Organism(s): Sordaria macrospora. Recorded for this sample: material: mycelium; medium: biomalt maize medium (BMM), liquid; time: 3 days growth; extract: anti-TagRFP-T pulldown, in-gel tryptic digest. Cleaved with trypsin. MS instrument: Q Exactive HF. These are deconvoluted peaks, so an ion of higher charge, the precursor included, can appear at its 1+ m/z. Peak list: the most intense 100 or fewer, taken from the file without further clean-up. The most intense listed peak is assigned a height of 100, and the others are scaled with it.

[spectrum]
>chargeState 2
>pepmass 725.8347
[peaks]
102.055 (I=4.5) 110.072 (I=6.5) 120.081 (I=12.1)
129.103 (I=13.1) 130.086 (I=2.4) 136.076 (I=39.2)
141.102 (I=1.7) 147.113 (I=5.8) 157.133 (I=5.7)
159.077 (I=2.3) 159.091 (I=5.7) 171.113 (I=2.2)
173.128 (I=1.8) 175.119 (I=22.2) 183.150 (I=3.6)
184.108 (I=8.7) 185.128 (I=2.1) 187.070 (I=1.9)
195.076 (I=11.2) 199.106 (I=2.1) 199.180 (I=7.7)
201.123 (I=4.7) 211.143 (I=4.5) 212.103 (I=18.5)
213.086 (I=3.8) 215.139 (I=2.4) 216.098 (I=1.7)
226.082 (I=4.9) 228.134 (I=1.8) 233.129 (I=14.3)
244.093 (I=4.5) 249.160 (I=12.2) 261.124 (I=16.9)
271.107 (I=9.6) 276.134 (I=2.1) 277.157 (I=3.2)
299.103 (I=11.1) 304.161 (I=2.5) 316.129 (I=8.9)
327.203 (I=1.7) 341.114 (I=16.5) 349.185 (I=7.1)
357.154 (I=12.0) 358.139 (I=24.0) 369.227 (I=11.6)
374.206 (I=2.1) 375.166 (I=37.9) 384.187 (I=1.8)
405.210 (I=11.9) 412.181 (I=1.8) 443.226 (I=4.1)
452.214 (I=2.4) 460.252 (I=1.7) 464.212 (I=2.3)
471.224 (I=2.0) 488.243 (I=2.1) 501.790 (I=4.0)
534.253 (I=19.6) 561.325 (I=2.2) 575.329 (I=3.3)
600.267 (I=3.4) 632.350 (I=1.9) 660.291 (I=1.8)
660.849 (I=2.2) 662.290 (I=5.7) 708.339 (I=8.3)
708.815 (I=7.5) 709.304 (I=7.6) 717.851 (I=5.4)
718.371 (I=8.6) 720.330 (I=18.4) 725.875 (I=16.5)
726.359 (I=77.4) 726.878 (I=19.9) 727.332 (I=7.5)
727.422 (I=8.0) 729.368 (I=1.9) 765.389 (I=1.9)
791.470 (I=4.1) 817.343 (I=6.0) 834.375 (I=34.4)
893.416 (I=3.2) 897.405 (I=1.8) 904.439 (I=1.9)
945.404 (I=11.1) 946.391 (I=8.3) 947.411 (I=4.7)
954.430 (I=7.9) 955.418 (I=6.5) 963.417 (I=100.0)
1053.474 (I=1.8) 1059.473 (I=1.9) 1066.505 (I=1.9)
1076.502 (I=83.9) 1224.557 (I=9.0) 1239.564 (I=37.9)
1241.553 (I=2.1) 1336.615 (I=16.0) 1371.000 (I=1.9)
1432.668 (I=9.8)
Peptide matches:
1) NPYIENWETER: confident
Formula: C64H91N17O22; Monoisotopic mass: 1449.6525 Da; Precursor mass error: +1.6 ppm; Bonds covered: 10 of 10; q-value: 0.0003; From protein: Nitronate monooxygenase domain-containing protein (SMACR_01661, A0A8S9A171); Organism: Sordaria macrospora
Ion assignments:
mz,ion
963.417,y7+
1076.502,y8+
136.076,imm. Y
375.166,b3+
1239.564,y9+
834.375,y6+
358.139,b3-NH3+
175.119,y1+
534.253,y4+
212.103,b2+
720.330,y5+
261.124,int. PY
1336.615,y10+
233.129,int. PY-CO
249.160,int. YI-CO
357.154,b3-H2O+
405.210,y3+
195.076,b2-NH3+
945.404,y7-H2O+
316.129,int. WE
184.108,a2+
946.391,y7-NH3+
817.343,y6-NH3+
159.091,imm. W
226.082,int. EN-H2O
102.055,imm. E
244.093,int. EN
600.267,b5-NH3+
277.157,int. YI
304.161,y2+
374.206,int. PYI
471.224,b4-NH3+
1059.473,y8-NH3+
216.098,int. EN-CO